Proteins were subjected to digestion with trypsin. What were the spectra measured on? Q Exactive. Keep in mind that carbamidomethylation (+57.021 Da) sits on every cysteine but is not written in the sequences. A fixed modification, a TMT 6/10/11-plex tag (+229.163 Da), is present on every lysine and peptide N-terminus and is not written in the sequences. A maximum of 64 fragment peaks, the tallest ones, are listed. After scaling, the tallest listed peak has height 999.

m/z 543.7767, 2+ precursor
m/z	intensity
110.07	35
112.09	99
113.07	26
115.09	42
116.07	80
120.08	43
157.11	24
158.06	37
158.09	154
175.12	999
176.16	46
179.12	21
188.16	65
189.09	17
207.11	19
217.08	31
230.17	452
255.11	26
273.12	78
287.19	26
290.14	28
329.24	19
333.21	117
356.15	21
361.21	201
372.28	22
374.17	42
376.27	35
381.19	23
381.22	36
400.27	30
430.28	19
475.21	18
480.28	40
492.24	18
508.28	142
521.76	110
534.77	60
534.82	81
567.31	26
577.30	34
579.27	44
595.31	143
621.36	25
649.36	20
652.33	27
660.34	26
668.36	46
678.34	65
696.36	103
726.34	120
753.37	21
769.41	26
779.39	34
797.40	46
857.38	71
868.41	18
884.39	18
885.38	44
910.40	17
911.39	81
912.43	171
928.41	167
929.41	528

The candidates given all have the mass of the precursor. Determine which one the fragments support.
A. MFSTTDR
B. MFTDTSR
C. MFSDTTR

It's A: MFSTTDR.

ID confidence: 0.99
Ion assignments: {"immonium R-NH3": 112.09, "immonium F": 120.08, "y1-H2O": 157.11, "y1-NH3": 158.09, "y1": 175.12, "int(ST)": 189.09, "int(TD)": 217.08, "cleaved tag": 230.17, "y2-NH3": 273.12, "y2": 290.14, "a1": 333.21, "b1": 361.21, "y3-NH3": 374.17, "y4-NH3": 475.21, "a2": 480.28, "y4": 492.24, "b2": 508.28, "parent-H2O++": 534.77, "a3": 567.31, "b3-H2O": 577.30, "y5": 579.27, "b3": 595.31, "a4": 668.36, "b4-H2O": 678.34, "b4": 696.36, "y6": 726.34, "a5": 769.41, "b5-H2O": 779.39, "b5": 797.40, "b6": 912.43}